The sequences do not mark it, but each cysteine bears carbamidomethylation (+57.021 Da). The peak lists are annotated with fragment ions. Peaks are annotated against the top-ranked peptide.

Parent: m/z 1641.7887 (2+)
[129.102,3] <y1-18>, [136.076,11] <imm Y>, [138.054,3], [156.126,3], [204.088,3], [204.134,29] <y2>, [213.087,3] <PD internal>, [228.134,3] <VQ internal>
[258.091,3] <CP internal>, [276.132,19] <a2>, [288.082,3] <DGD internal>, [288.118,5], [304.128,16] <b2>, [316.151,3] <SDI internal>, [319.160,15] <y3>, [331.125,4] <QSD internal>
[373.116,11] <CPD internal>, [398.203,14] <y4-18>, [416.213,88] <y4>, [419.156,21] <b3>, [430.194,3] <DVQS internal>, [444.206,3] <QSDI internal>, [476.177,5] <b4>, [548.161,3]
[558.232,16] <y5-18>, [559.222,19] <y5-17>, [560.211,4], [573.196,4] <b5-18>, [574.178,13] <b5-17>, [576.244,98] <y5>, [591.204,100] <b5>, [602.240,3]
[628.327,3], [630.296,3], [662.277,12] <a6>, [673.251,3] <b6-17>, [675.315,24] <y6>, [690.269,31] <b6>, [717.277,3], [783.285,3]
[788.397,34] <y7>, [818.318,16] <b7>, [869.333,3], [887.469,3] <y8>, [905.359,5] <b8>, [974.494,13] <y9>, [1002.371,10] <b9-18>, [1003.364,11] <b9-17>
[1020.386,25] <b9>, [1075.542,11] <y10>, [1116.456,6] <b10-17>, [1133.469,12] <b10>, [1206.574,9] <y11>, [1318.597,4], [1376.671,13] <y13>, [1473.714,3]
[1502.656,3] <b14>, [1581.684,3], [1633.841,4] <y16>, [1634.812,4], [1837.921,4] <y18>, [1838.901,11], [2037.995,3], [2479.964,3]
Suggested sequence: (+26.02)-NYDGDVQSDILAQGFGSLGLMTSVLVCPDGK
ID confidence: fairly high, 90%
PTMs: an acetaldehyde adduct on the N-terminus
Error: +1.3 ppm
Share of listed intensity explained: 92%
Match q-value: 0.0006
Order not shown by the fragments: N1-Y2, L11-Q13, G16-L18, G19-L20, G30-K31

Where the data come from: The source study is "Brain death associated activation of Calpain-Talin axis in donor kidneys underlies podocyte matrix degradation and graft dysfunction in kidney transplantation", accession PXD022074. Taxon: Homo sapiens. Experimental condition: run type: fraction series; material: kidney cortex biopsy, pooled; fraction: gel slice 14. The digestion used trypsin. The data come from Q Exactive HF.